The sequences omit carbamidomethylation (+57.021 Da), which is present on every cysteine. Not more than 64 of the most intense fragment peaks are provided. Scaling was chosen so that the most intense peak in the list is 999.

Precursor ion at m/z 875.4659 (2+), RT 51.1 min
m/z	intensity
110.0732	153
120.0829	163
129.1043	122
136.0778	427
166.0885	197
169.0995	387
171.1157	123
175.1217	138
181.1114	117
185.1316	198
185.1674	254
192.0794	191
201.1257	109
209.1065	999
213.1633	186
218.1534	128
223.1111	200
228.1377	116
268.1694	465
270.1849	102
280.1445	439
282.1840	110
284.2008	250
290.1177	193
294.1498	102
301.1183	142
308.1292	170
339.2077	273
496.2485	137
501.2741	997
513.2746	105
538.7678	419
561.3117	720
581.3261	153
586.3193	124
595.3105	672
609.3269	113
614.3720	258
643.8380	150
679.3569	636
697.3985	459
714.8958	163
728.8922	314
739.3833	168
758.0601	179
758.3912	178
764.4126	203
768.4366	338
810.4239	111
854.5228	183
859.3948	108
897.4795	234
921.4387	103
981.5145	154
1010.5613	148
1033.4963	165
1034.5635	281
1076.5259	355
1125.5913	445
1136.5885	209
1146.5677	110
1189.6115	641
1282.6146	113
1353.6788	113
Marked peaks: 110.0732 immonium H, 120.0829 immonium F, 166.0885 y1, 169.0995 internal-PA, 171.1157 internal-GI, 181.1114 a2, 185.1316 internal-IA, 209.1065 b2, 223.1111 y2, 228.1377 internal-VAG, 268.1694 internal-PAV, 280.1445 b3, 282.1840 internal-IPA, 294.1498 y3, 339.2077 internal-PAVA, 538.7678 b11++, 561.3117 y6, 595.3105 b12++, 643.8380 b13++, 679.3569 b14++, 728.8922 b15++, 739.3833 b8, 764.4126 b16++, 810.4239 b9, 1076.5259 b11, 1189.6115 b12
Match: AHASTTGIAHEIPAVAGF (99%)
Modified residues: none
Elemental formula: C78H120N22O24
Calculated monoisotopic mass: 1748.8846 Da
Explained intensity: 51%
Backbone bonds with an ion: 11 of 17
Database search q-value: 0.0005
Protein match: Phosphoglycerate kinase (pgk, A0A1D2KJJ8)
Termini: one end was not made by the enzyme
Stretches of unproven order: A1-H2, S4-I8, H10-E11

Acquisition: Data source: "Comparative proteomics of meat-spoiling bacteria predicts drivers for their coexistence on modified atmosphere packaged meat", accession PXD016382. Conditions of this sample: material: bacterial cells; medium: meat simulation medium; time: exponential growth phase. Digestion was done with trypsin. Instrument: Q Exactive HF-X; fragmentation: HCD.